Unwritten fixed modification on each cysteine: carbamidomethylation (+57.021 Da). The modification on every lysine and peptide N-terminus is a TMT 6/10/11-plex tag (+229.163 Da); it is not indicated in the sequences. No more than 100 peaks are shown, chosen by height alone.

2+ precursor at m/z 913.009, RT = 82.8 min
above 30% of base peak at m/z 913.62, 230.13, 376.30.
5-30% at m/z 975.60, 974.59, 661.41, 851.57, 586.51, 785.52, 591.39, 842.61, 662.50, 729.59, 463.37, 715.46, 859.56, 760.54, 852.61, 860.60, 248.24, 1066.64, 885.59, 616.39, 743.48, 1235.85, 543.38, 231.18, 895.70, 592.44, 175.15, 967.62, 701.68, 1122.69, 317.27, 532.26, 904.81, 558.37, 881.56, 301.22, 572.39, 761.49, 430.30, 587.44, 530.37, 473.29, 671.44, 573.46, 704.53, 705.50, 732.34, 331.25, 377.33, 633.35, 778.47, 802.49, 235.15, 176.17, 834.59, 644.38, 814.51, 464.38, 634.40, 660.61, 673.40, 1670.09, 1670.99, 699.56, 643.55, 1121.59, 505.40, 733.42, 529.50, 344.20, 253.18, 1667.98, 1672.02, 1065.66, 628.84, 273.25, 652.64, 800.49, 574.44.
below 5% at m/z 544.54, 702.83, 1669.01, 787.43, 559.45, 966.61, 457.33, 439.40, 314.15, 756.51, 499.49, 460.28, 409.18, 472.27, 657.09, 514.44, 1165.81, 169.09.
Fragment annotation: 317.27 -> b1, 376.30 -> y1 or a2, 463.37 -> y2, 514.44 -> b3-H2O, 532.26 -> b3, 591.39 -> y3, 633.35 -> a4, 644.38 -> b4-NH3, 661.41 -> b4, 704.53 -> y4, 743.48 -> b5-NH3, 760.54 -> b5, 834.59 -> y5-NH3, 851.57 -> y5, 859.56 -> b6, 966.61 -> y6, 974.59 -> b7, 1065.66 -> y7, 1121.59 -> b8
Best match: SSQEVVDFIQSK
How sure: high, 99%
Mods: only the fixed ones
Elemental formula: C75[13C]8H135N17[15N]2O26
Monoisotopic mass: 1824.0035 Da
Explained intensity: 21%
Bonds covered: 9 of 11
Source protein: Protein phosphatase 1G (PPM1G, O15355)
Location: 448-459
Protein's organism: Homo sapiens
Cleavage: one end was not made by the enzyme
Stretches of unproven order: S2-Q3, S11-K12

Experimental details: The material is from Homo sapiens. enzyme=trypsin. Mass spectrometer: Orbitrap Fusion. Fragmentation method: HCD. The fragment scans are low resolution (about ±0.5 m/z).